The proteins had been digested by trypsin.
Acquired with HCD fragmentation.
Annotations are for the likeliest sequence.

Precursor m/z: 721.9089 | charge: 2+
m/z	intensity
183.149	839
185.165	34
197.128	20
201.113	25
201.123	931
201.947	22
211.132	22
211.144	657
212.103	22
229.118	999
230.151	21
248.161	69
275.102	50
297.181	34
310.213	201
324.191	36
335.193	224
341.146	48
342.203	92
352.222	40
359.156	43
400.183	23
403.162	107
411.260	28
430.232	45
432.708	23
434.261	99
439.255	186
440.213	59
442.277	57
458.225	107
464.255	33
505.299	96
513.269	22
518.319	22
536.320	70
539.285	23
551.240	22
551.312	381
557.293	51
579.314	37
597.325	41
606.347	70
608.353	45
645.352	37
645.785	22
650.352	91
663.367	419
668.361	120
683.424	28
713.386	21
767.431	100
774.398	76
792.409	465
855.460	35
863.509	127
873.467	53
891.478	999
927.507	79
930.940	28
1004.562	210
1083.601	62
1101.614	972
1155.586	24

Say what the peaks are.
248.161 -> y2 +TK, 335.193 -> y3 +S, 434.261 -> y4 +V, 505.299 -> y5 +A, 606.347 -> y6 +T, 663.367 -> y7 +G, 792.409 -> y8 +E, 891.478 -> y9 +V, 1004.562 -> y10 +I, 1101.614 -> y11 +P, 551.312 -> y11^2+, 229.118 -> b2 +DL, 342.203 -> b3 +L, 439.255 -> b4 +P, 230.151 -> y2-H2O, 645.352 -> y7-H2O, 774.398 -> y8-H2O, 873.467 -> y9-H2O, 1083.601 -> y11-H2O, 324.191 -> b3-H2O, 201.123 -> a2, 411.260 -> a4, 183.149 -> internal-LP-CO, 211.144 -> internal-LP, 310.213 -> internal-PIV, 359.156 -> internal-EGTA, 597.325 -> internal-PIVEGT

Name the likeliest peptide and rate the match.
- DLLPIVEGTAVSTK | confident